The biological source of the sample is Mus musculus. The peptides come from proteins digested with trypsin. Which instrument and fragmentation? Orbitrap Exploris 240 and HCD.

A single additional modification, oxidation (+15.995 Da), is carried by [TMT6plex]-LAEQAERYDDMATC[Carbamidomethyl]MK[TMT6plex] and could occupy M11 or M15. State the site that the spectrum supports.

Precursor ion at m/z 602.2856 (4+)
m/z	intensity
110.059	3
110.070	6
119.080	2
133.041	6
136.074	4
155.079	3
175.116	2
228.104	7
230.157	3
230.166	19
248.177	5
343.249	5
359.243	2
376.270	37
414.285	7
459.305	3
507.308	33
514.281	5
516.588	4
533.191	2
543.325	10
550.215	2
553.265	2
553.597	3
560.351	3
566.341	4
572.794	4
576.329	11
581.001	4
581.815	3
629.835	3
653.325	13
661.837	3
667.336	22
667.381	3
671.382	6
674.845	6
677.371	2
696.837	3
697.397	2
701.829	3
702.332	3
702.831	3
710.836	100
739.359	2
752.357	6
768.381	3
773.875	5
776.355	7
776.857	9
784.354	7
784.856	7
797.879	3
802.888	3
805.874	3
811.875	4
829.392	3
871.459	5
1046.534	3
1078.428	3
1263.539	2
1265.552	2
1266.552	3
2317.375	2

The observation of y2 at 507.308, y3 at 667.336 and b11(2+) at 784.354 is consistent with M11 and inconsistent with M15. The site is M11, and the peptide is written [TMT6plex]-LAEQAERYDDM[Oxidation]ATC[Carbamidomethyl]MK[TMT6plex].

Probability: 99%
Peak labels: 710.836: b10(2+), 376.270: y1, 507.308: y2, 667.336: y3, 230.166: whole tag, 653.325: b9(2+), 543.325: b3, 784.856: b11(2+) iso1, 784.354: b11(2+), 414.285: b2, 133.041: imm C(cam), 671.382: b4, 514.281: b7(2+), 343.249: b1, 871.459: b6, 136.074: imm Y, 768.381: y4, 702.831: b10-17(2+) iso1, 702.332: b10-17(2+), 701.829: b10-18(2+), 550.215: internal-RYDD, 359.243: y1-17